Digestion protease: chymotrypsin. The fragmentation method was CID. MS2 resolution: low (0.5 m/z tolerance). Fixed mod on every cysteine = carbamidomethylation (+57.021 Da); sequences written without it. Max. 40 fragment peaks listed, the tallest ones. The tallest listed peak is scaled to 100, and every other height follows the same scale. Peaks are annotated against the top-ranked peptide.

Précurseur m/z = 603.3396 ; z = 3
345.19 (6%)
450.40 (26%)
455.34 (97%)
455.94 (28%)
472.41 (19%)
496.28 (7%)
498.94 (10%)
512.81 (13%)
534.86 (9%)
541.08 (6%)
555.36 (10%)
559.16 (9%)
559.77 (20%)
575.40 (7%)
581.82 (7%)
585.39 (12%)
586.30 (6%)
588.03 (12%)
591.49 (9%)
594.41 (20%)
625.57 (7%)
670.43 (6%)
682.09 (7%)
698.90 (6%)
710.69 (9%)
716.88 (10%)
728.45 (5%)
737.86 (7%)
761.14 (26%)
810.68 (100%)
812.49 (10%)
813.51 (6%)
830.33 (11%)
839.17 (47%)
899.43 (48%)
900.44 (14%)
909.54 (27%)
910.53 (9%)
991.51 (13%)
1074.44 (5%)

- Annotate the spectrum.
  812.49 → y8
909.54 → y9 +P
455.34 → y9++
512.81 → y10++ +D
555.36 → b5
670.43 → b6 +D
899.43 → b9 +GGD
450.40 → b9++
498.94 → b10++ +P
625.57 → b12++ +PR
682.09 → b13++ +L
810.68 → b16++ +GTV
839.17 → b17++ +G
559.77 → b17+++
710.69 → b14++ or y15-H2O++
761.14 → b15++ or y16-H2O++
813.51 → y8 13C
900.44 → b9 13C
910.53 → y9 13C

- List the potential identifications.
  RITALDGGDPPRLGTVGL
How sure: very high, 99%

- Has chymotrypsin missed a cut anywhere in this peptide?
  2: after L5 and L13.

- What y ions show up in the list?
  y8, y9 and y10.